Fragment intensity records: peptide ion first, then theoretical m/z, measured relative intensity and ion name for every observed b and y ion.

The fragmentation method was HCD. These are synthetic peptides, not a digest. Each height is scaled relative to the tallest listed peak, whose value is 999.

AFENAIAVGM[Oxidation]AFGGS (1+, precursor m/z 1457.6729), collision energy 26
#1 348.155	20 (b3)
#2 367.161	80 (y4)
#3 438.198	110 (y5)
#4 462.198	80 (b4)
#5 533.235	350 (b5)
#6 585.234	70 (y6)
#7 642.255	440 (y7)
#8 646.320	320 (b6)
#9 717.357	529 (b7)
#10 741.324	589 (y8)
#11 812.361	999 (y9)
#12 816.425	779 (b8)
#13 873.446	240 (b9)
#14 925.445	190 (y10)
#15 996.482	50 (y11)
#16 1020.482	250 (b10)
#17 1091.519	320 (b11)
#18 1110.525	40 (y12)
#19 1238.587	170 (b12)
#20 1239.567	30 (y13)
#21 1295.609	110 (b13)
#22 1352.630	80 (b14)

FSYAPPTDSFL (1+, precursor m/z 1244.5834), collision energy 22
#1 566.261	20 (b5)
#2 764.361	20 (b7)
#3 776.383	999 (y7)
#4 847.420	110 (y8)
#5 879.388	60 (b8)
#6 966.420	50 (b9)
#7 1010.483	30 (y9)
#8 1113.489	90 (b10)

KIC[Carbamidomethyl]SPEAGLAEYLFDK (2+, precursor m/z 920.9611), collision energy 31
#1 147.113	508 (y1)
#2 242.186	193 (b2)
#3 262.140	719 (y2)
#4 402.217	228 (b3)
#5 409.208	999 (y3)
#6 422.205	35 (b8 2+)
#7 478.747	105 (b9 2+)
#8 489.249	316 (b4)
#9 514.266	158 (b10 2+)
#10 522.292	403 (y4)
#11 578.787	88 (b11 2+)
#12 660.319	53 (b12 2+)
#13 676.840	210 (y12 2+)
#14 685.356	561 (y5)
#15 720.356	35 (y13 2+)
#16 786.381	210 (b7)
#17 800.372	53 (y14 2+)
#18 814.398	263 (y6)
#19 843.403	158 (b8)
#20 885.435	403 (y7)
#21 956.487	210 (b9)
#22 998.519	123 (y8)
#23 1027.524	193 (b10)
#24 1055.541	368 (y9)
#25 1126.578	368 (y10)
#26 1156.567	473 (b11)
#27 1255.620	140 (y11)
#28 1319.630	228 (b12)
#29 1352.673	859 (y12)
#30 1432.714	105 (b13)
#31 1439.705	368 (y13)
#32 1579.782	105 (b14)
#33 1599.736	333 (y14)
#34 1694.809	35 (b15)
#35 1712.820	105 (y15)

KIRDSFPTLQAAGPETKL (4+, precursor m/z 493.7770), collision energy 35
#1 132.102	632 (y1)
#2 242.186	51 (b2)
#3 260.197	329 (y2)
#4 294.174	708 (y5 2+)
#5 322.684	265 (y6 2+)
#6 361.245	417 (y3)
#7 374.211	89 (b6 2+)
#8 422.737	126 (b7 2+)
#9 473.261	948 (b8 2+)
#10 490.287	202 (y4)
#11 529.803	999 (b9 2+)
#12 587.340	493 (y5)
#13 593.833	670 (b10 2+)
#14 600.346	76 (b5)
#15 629.351	354 (b11 2+)
#16 644.361	607 (y6)
#17 715.398	291 (y7)
#18 730.393	51 (y14 2+)
#19 747.415	291 (b6)
#20 786.436	291 (y8)
#21 945.515	139 (b8)
#22 1058.599	63 (b9)

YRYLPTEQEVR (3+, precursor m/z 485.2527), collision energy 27
#1 175.119	240 (y1)
#2 242.121	10 (b3 2+)
#3 266.148	30 (y4 2+)
#4 274.187	270 (y2)
#5 298.663	30 (b4 2+)
#6 320.172	50 (b2)
#7 347.190	160 (b5 2+)
#8 397.713	90 (b6 2+)
#9 403.230	310 (y3)
#10 429.719	170 (y7 2+)
#11 462.235	40 (b7 2+)
#12 483.235	260 (b3)
#13 526.264	20 (b8 2+)
#14 531.289	709 (y4)
#15 596.319	999 (b4)
#16 660.331	400 (y5)
#17 761.379	220 (y6)
#18 794.420	170 (b6)
#19 858.432	100 (y7)
#20 923.462	90 (b7)

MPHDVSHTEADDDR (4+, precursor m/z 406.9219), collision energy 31
#1 175.119	569 (y1)
#2 241.097	10 (b4 2+)
#3 260.604	10 (y4 2+)
#4 290.146	999 (y2)
#5 296.122	20 (y5 2+)
#6 334.147	40 (b6 2+)
#7 345.484	20 (b9 3+)
#8 366.159	40 (b3)
#9 402.677	70 (b7 2+)
#10 405.173	450 (y3)
#11 411.167	10 (y7 2+)
#12 453.200	50 (b8 2+)
#13 466.196	350 (y12 3+)
#14 479.697	80 (y8 2+)
#15 481.186	20 (b4)
#16 498.547	320 (y13 3+)
#17 517.722	70 (b9 2+)
#18 520.200	240 (y4)
#19 523.213	80 (y9 2+)
#20 553.240	30 (b10 2+)
#21 572.747	40 (y10 2+)
#22 591.237	430 (y5)
#23 630.260	240 (y11 2+)
#24 667.287	20 (b6)
#25 698.790	160 (y12 2+)
#26 720.279	230 (y6)
#27 804.346	30 (b7)
#28 821.327	240 (y7)
#29 958.386	30 (y8)
#30 1045.418	30 (y9)
#31 1144.487	20 (y10)

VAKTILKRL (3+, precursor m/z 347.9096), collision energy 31
#1 132.102	30 (y1)
#2 171.113	40 (b2)
#3 288.203	110 (y2)
#4 299.208	20 (b3)
#5 372.261	90 (y6 2+)
#6 400.255	20 (b4)
#7 416.298	450 (y3)
#8 436.308	110 (y7 2+)
#9 471.827	120 (y8 2+)
#10 529.382	500 (y4)
#11 642.466	420 (y5)
#12 743.514	999 (y6)

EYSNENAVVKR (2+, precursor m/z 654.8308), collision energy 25
#1 175.119	260 (y1)
#2 293.113	250 (b2)
#3 303.214	220 (y2)
#4 380.145	50 (b3)
#5 402.282	320 (y3)
#6 408.240	30 (y7 2+)
#7 465.262	160 (y8 2+)
#8 494.188	40 (b4)
#9 501.351	180 (y4)
#10 508.778	999 (y9 2+)
#11 572.388	190 (y5)
#12 590.309	500 (y10 2+)
#13 623.231	100 (b5)
#14 686.431	470 (y6)
#15 737.274	20 (b6)
#16 808.311	40 (b7)
#17 815.473	210 (y7)
#18 907.379	40 (b8)
#19 929.516	190 (y8)
#20 1006.448	30 (b9)
#21 1016.548	549 (y9)

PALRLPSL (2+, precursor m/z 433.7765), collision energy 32
#1 132.102	80 (y1)
#2 169.097	160 (b2)
#3 219.134	30 (y2)
#4 219.645	40 (b4 2+)
#5 276.187	100 (b5 2+)
#6 282.181	10 (b3)
#7 316.187	140 (y3)
#8 324.713	60 (b6 2+)
#9 368.229	70 (b7 2+)
#10 429.271	30 (y4)
#11 438.282	150 (b4)
#12 551.366	170 (b5)
#13 585.372	150 (y5)
#14 698.456	559 (y6)
#15 735.451	110 (b7)
#16 769.493	999 (y7)

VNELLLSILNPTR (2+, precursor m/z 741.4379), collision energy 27
#1 175.119	30 (y1)
#2 214.119	200 (b2)
#3 276.167	20 (y2)
#4 343.161	430 (b3)
#5 373.219	350 (y3)
#6 456.245	320 (b4)
#7 487.262	569 (y4)
#8 569.329	280 (b5)
#9 600.346	539 (y5)
#10 682.413	140 (b6)
#11 713.430	320 (y6)
#12 769.445	50 (b7)
#13 800.462	999 (y7)
#14 882.529	50 (b8)
#15 913.547	909 (y8)
#16 995.614	30 (b9)
#17 1026.631	500 (y9)
#18 1109.656	10 (b10)
#19 1139.715	150 (y10)
#20 1268.757	90 (y11)